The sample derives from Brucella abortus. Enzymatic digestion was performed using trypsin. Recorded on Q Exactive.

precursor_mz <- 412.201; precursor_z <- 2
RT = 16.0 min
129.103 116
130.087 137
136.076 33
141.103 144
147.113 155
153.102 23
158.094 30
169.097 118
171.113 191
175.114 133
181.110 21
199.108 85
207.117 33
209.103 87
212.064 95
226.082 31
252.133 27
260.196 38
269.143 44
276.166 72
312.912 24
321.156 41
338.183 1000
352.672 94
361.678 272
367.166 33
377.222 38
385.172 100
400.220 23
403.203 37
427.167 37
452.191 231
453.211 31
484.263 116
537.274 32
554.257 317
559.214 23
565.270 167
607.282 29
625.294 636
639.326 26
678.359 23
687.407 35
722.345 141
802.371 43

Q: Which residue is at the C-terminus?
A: R, that is, arginine.

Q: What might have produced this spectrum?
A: TPATDYR - 0.99

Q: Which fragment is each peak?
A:
| m/z | ion |
|---|---|
| 136.076 | imm. Y |
| 141.103 | internal PA-CO |
| 158.094 | y1-NH3 |
| 169.097 | internal PA |
| 171.113 | a2 |
| 199.108 | b2 |
| 252.133 | b3-H2O |
| 321.156 | y2-NH3 |
| 338.183 | y2 |
| 352.672 | y6-H2O^2 |
| 361.678 | y6^2 |
| 385.172 | internal PATD |
| 453.211 | y3 |
| 554.257 | y4 |
| 607.282 | y5-H2O |
| 625.294 | y5 |
| 722.345 | y6 |
Probable co-eluting peptide: HAQDIIK (2+, m/z 412.74): y1 147.113, b2 209.103, y2 260.196, b4 452.191, b5 565.270, b6 678.359, y6 687.407